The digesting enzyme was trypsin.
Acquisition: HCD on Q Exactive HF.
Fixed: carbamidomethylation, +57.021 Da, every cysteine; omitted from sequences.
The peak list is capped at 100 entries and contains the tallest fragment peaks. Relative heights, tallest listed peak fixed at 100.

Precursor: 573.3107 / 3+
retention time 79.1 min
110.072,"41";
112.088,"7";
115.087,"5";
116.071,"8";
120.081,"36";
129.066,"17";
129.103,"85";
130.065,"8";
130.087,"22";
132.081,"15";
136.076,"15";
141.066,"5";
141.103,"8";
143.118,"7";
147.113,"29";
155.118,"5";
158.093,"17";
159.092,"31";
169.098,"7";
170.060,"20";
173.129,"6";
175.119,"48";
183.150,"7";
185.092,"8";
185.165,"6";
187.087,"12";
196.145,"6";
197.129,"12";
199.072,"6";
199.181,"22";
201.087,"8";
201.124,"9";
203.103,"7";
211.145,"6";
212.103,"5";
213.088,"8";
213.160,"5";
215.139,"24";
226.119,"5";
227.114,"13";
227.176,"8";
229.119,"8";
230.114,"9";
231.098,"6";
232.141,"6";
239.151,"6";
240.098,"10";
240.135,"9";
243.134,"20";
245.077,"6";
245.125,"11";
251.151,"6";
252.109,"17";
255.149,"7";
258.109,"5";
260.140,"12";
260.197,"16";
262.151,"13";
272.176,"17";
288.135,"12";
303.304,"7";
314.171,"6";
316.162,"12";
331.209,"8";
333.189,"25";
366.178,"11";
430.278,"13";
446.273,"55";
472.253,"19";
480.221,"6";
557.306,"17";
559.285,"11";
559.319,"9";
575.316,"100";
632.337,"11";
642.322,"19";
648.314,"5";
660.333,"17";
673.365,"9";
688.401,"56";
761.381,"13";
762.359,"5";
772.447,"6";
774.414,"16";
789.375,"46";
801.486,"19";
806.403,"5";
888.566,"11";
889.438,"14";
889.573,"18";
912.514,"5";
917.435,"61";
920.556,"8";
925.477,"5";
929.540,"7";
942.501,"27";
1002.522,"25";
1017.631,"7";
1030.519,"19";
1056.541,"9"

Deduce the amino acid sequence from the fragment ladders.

The precursor appears at m/z 573.3107 with charge 3+; its neutral mass is 1716.910 Da.

Start at 19.018 (water plus a proton) and follow the y series from the C-terminus:
y1 175.119: +156.101 = R
y2 262.151: +87.032 = S
y3 333.189: +71.038 = A
y4 446.273: +113.084 = L/I
y5 575.316: +129.043 = E
y6 688.401: +113.085 = L/I
y7 801.486: +113.085 = L/I
y8 929.540: +128.054 = Q
MH+ - last y ion: 788.38 = a gap, not read here

b ladder, read from the N-terminal end, beginning with a proton (1.007):
b(n) 472.253: +471.246 = a gap, not read here
b(n) 559.285: +87.032 = S
b(n) 660.333: +101.048 = T
b(n) 789.375: +129.042 = E
b(n) 917.435: +128.060 = Q
b(n) 1030.519: +113.084 = L/I

So far the sequence reads [471.246]STEQLLELASR, with masses in place of the unread parts. L is written for L/I.

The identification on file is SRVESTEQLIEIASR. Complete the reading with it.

- SRVE: calculated 471.244, observed 471.246
Whole peptide: calculated 1716.901 Da, measured 1716.910.

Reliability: secure
Ion assignments: 112.088: imm. R-NH3 | 158.093: y(1)-NH3+ | 175.119: y(1)+ | 227.114: b(2)-NH3+ | 245.125: y(2)-NH3+ | 262.151: y(2)+ | 314.171: int. EIA | 316.162: y(3)-NH3+ | 333.189: y(3)+ | 446.273: y(4)+ | 472.253: b(4)+ | 557.306: y(5)-H2O+ | 559.285: b(5)+ | 575.316: y(5)+ | 632.337: a(6)+ | 642.322: b(6)-H2O+ | 660.333: b(6)+ | 688.401: y(6)+ | 761.381: a(7)+ | 789.375: b(7)+ | 801.486: y(7)+ | 889.438: a(8)+ | 912.514: y(8)-NH3+ | 917.435: b(8)+ | 929.540: y(8)+ | 1002.522: a(9)+ | 1030.519: b(9)+
Further peaks fit a co-eluting peptide: WIDIHNPATNEVVGR [z=3] - 232.141: y(2)+ | 331.209: y(3)+ | 430.278: y(4)+ | 559.319: y(5)+ | 673.365: y(6)+ | 774.414: y(7)+ | 942.501: y(9)+ | 1056.541: y(10)+